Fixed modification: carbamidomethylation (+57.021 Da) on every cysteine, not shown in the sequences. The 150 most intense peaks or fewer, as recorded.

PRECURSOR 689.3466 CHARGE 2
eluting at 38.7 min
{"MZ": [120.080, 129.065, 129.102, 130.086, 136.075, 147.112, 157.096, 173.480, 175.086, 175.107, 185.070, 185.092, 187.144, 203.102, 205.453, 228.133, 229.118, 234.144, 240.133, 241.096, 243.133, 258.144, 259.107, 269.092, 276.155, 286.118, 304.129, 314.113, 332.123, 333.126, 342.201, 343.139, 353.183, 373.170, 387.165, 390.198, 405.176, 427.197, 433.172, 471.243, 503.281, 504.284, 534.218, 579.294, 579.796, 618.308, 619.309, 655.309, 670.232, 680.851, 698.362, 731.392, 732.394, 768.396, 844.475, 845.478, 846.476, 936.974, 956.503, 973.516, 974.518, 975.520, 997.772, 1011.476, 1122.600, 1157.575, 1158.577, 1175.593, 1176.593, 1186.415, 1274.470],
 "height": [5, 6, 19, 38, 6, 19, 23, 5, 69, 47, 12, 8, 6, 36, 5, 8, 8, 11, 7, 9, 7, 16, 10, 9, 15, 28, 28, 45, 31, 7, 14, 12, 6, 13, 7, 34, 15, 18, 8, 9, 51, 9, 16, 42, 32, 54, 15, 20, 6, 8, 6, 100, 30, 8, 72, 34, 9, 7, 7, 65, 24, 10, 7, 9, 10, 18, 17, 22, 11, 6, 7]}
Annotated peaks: y1-H2O 129.102, y1-NH3 130.086, y1 147.112, a2 175.107, b2-H2O 185.092, b2 203.102, internal LN 228.133, internal ID 229.118, internal EI 243.133, y2-H2O 258.144, y2 276.155, internal TW[Oxidation]-H2O 286.118, internal TW[Oxidation] 304.129, internal W[Oxidation]E-H2O 314.113, internal W[Oxidation]E 332.123, internal W[Oxidation]E isotope 333.126, internal IID 342.201, y3-NH3 373.170, b3-H2O 387.165, y3 390.198, b3 405.176, internal TW[Oxidation]E 433.172, internal EIID 471.243, y4 503.281, y4 isotope 504.284, b4 534.218, y9-H2O^2+ 579.294, y9-H2O^2+ isotope 579.796, y5 618.308, y5 isotope 619.309, y6 731.392, y6 isotope 732.394, y7 844.475, y7 isotope 845.478, y7 2nd isotope 846.476, y8 973.516, y8 isotope 974.518, y8 2nd isotope 975.520, y9-H2O 1157.575, y9-H2O isotope 1158.577, y9 1175.593, y9 isotope 1176.593
Ranked matches:
1. TTW[Oxidation]EIIDLNEK - strong
Modifications: oxidation on W3 | Molecular formula: C61H96N14O22 | Theoretical neutral mass: 1376.6824 Da | Precursor error: -2.7 ppm | Bonds covered: 9 of 10 | Precursor neutral mass: 1376.679 Da | Order not shown by the fragments: none

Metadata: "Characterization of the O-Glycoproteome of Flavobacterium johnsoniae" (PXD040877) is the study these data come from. Source species: Flavobacterium johnsoniae UW101. Experimental condition: strain: UW101; extract: SDS-PAGE gel bands, trypsin digest. Cleaved with trypsin. Mass spectrometer: Orbitrap Fusion Lumos.